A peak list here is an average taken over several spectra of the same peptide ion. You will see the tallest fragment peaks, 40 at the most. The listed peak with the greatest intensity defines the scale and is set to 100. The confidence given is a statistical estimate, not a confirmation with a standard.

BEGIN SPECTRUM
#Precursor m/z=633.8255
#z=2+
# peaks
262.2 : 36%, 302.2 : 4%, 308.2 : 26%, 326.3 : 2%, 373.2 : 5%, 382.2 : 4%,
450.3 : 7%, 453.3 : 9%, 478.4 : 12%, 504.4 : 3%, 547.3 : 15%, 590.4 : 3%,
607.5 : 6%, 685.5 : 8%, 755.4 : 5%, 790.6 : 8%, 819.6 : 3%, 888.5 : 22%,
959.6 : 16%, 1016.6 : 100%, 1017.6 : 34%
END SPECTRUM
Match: LHGAVGNAVADDK [high]
PTMs: none
Molecular formula: C53H87N17O19
Intensity explained: 82%
Bond coverage: 7 of 12
Order not shown by the fragments: L1-H2, G6-A8, A10-D11, D12-K13
Peaks accounted for:
262.2  y2+
547.3  y5+
888.5  y9+
959.6  y10+
1016.6  y11+
308.2  b3+
478.4  b5+
819.6  b9+
450.3  a5+
1017.6  y11+ isotope

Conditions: Organism of origin: Zea mays. The fragmentation method was HCD. MS2 resolution: low (0.5 m/z tolerance).